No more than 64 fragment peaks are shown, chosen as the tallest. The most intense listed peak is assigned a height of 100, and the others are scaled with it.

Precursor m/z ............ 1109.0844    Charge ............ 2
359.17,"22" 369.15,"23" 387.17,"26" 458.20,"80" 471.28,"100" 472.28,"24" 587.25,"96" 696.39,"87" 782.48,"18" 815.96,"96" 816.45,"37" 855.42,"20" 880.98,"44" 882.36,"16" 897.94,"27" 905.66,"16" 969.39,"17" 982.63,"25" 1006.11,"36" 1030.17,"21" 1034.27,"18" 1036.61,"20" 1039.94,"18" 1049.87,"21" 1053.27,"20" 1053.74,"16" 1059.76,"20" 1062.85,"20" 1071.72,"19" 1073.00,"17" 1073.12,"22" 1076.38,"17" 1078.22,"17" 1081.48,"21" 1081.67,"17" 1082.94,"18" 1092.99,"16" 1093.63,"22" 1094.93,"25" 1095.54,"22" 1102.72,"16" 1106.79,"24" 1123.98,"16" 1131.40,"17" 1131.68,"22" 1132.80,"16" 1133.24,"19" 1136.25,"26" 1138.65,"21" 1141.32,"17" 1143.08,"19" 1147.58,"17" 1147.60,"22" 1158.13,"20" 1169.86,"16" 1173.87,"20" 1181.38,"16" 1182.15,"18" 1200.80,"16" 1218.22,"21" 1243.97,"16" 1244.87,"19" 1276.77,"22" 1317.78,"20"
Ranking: {"[Acetyl]-ASWAEPSEPAALRLPGAPLLE": "90%"}
Error: +2.9 ppm | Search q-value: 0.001 | Protein's organism: Mus musculus | Observed mass: 2216.154 Da | Order not shown by the fragments: A1-W3, P6-E8, P9-L14, P15-A17, P18-E21
Fragment ions: 471.28 is y(4), 696.39 is y(7), 1317.78 is y(13), 815.96 is y(16)++, 387.17 is b(3), 458.20 is b(4), 587.25 is b(5), 1131.68 is y(11)-H2O, 369.15 is b(3)-H2O, 882.36 is b(8)-H2O, 359.17 is a(3)

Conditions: This one is from Mus musculus. Sample conditions: material: muscle; extract: endogenous peptide extract. Prep note: protease digestion skipped. Instrument = timsTOF HT.